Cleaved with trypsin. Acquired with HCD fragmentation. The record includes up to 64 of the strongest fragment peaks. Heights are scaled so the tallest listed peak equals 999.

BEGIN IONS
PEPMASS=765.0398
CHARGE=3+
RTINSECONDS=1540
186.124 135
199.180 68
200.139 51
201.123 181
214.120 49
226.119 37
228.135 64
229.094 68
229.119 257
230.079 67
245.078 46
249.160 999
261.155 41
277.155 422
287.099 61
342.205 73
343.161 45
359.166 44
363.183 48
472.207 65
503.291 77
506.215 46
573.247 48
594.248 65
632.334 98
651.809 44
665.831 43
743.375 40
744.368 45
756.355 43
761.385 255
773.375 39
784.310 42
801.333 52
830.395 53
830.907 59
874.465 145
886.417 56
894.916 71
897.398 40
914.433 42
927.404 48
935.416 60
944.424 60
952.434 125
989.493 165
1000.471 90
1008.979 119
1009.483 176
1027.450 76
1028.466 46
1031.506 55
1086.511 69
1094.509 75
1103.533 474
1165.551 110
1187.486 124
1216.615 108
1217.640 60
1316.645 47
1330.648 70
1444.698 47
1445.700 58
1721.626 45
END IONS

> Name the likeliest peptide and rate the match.
#1 YLLDENTNNINDIEENNKK (99%)

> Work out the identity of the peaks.
  249.160 a2
  1103.533 y9
  277.155 b2
  229.119 int. LD
  761.385 y6
  201.123 int. LD-CO
  1009.483 y17^2 iso1
  989.493 y8
  874.465 y7
  952.434 y16^2
  1008.979 y17^2
  1216.615 y10
  632.334 y5
  1000.471 y17-NH3^2
  503.291 y4
  894.916 y15^2
  1330.648 y11
  1086.511 y9-NH3
  229.094 int. NN
  228.135 int. NI
  1445.700 y12 iso1
  886.417 y15-NH3^2
  830.395 y14^2
  200.139 int. NI-CO
  1444.698 y12
  245.078 int. DE
  343.161 int. IND
  665.831 y11^2
  743.375 y6-H2O
  773.375 y13^2

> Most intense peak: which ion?
The peak at m/z 249.160 comes from a2, that is, the first 2 residues (YL), charge 1+, minus CO.

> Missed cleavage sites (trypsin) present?
1 altogether: after K18.

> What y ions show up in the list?
y4, y5, y6, y7, y8, y9, y10, y11, y12, y13, y14, y15, y16 and y17.